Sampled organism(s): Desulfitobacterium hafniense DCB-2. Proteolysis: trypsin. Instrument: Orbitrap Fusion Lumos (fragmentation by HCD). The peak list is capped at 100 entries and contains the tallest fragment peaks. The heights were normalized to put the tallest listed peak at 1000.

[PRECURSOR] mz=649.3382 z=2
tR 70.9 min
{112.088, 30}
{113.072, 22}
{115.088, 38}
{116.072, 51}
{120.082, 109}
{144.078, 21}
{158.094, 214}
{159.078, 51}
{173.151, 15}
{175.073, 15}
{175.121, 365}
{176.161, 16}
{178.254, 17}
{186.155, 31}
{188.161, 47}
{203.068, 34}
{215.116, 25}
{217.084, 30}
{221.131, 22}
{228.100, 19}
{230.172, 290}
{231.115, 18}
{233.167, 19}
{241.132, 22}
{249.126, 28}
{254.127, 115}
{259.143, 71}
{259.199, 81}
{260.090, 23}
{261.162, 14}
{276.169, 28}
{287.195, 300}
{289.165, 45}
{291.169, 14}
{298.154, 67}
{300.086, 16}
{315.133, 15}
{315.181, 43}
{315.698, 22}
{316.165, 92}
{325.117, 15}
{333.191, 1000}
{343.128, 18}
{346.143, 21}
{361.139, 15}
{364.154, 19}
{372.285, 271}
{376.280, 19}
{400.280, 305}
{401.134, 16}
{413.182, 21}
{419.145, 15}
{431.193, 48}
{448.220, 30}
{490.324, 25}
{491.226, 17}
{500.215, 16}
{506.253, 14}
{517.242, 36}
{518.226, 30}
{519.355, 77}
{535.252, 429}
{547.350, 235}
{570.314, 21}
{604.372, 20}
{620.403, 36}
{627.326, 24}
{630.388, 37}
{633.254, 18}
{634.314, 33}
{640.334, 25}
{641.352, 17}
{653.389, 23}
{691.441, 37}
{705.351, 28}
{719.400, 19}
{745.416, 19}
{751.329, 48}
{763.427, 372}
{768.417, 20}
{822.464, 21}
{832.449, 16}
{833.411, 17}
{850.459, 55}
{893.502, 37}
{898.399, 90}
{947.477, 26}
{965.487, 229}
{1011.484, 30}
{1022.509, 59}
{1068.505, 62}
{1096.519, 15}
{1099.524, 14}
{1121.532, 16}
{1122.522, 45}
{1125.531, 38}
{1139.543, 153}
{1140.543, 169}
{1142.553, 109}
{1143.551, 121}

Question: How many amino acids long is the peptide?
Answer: A total of 10 residues.

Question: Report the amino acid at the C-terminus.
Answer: Arginine, symbol R.

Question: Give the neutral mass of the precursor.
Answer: From (m/z − 1.00728) × 2 we get 1296.662 Da.

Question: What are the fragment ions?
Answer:
  333.19 y_3
  535.25 y_5
  763.43 b_5
  175.12 y_1
  400.28 b_2
  287.20 b_1
  230.17 intact tag
  372.29 a_2
  547.35 b_3
  965.49 b_7
  158.09 y_1-NH3
  120.08 immonium F
  316.17 y_3-NH3
  898.40 y_8
  259.20 a_1
  519.36 a_3
  259.14 y_2-NH3
  1022.51 b_8
  850.46 b_6
  159.08 GT internal
  431.19 y_4-NH3
  751.33 y_7
  315.18 y_3-H2O
  630.39 b_4-H2O
  517.24 y_5-H2O
  203.07 DS internal
  1011.48 y_9
  112.09 immonium R-NH3
  448.22 y_4
  217.08 TD internal
  518.23 y_5-NH3
  276.17 y_2
  249.13 FT internal
  947.48 b_7-H2O
  640.33 precursor-H2O++
  260.09 SDG internal
  221.13 FT-CO internal
  346.14 FTD-H2O internal
  822.46 a_6
  233.17 IF-CO internal
  745.42 b_5-H2O
  364.15 FTD internal
  231.12 FT-H2O internal
  633.25 y_6-NH3
  832.45 b_6-H2O
  361.14 SDGT internal
  419.15 TDSD internal
  175.07 DS-CO internal
  261.16 IF internal

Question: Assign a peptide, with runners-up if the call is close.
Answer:
* [TMT6plex]-GIFTDSDGTR 0.99

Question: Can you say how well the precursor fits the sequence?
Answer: Calculation gives m/z 649.3329, hence an error of +8.1 ppm.